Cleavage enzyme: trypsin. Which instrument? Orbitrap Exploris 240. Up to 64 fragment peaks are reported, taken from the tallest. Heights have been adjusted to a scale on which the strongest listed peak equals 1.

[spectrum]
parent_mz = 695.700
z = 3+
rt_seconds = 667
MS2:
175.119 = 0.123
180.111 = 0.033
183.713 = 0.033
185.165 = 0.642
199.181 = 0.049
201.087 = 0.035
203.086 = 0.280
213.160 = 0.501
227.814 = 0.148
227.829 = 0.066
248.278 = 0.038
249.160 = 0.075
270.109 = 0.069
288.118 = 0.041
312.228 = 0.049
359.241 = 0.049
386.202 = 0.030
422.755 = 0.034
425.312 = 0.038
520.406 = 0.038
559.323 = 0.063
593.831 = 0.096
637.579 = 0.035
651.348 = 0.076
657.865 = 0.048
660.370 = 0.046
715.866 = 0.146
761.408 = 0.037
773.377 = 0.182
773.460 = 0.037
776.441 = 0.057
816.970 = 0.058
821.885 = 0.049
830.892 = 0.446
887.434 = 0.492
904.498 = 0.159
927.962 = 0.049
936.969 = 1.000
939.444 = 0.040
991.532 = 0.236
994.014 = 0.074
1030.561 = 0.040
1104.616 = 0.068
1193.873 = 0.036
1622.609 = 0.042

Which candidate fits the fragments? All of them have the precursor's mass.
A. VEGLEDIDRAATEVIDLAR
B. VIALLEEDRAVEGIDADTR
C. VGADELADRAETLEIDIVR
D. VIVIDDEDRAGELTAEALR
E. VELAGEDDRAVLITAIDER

Answer: D, VIVIDDEDRAGELTAEALR. Number of matched b and y ions: 2 for A, 3 for B, 2 for C, 16 for D and 1 for E.

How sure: confident, 99%
Marked peaks:
- y1+, 175.119
- y3+, 359.241
- y5+, 559.323
- y6+, 660.370
- y7+, 773.460
- y10+, 1030.561
- y11++, 593.831
- y12++, 651.348
- y13++, 715.866
- y14++, 773.377
- y15++, 830.892
- y16++, 887.434
- y17++, 936.969
- b2+, 213.160
- b3+, 312.228
- b4+, 425.312
- y15-H2O++, 821.885
- y17-H2O++, 927.962
- a2+, 185.165
- internal-AE, 201.087